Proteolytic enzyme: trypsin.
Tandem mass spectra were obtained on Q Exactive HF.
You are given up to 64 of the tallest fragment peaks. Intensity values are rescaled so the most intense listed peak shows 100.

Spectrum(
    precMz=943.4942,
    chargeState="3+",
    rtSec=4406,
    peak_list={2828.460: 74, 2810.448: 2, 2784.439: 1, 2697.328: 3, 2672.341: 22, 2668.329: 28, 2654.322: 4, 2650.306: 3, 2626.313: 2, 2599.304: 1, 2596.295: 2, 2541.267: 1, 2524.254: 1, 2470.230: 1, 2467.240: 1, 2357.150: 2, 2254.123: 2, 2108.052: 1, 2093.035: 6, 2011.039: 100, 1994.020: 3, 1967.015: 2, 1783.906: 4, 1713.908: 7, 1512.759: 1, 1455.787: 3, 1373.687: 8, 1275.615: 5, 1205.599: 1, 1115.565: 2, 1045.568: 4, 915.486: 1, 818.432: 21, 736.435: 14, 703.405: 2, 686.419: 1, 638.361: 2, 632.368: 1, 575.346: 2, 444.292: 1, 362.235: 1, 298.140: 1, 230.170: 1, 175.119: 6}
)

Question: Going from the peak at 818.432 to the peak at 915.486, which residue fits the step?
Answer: Subtraction gives 97.054, which matches the residue mass of proline (P) (97.053).

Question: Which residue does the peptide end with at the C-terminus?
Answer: R (arginine).

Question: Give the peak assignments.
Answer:
  175.119 y1
  736.435 y6
  1045.568 y9
  1205.599 y10
  1373.687 y12
  1713.908 y15
  2011.039 y18
  2254.123 y21
  2467.240 y24
  362.235 b1
  575.346 b4
  632.368 b5
  703.405 b6
  818.432 b7
  915.486 b8
  1115.565 b10
  1455.787 b13
  1783.906 b16
  2093.035 b19
  2357.150 b21
  2470.230 b22
  2541.267 b23
  1512.759 y13-NH3
  1994.020 y18-NH3
  2108.052 y19-H2O
  2524.254 b23-NH3
  2828.460 precursor
  298.140 internal PAE
  638.361 internal PAEALR

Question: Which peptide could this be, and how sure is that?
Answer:
#1 (+304.21)-GGGVGADPAEALRPAC(+57.02)PPDYTLALR (prob. 99%)

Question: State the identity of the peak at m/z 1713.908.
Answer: Peak m/z 1713.908 -> y15: the last 15 residues (ALRPACPPDYTLALR), charge 1+.

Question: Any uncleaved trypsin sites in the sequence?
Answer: Missed cleavages: none.

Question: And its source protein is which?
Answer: Neuroligin-2 (Nlgn2, Q62888), residues 751 to 775.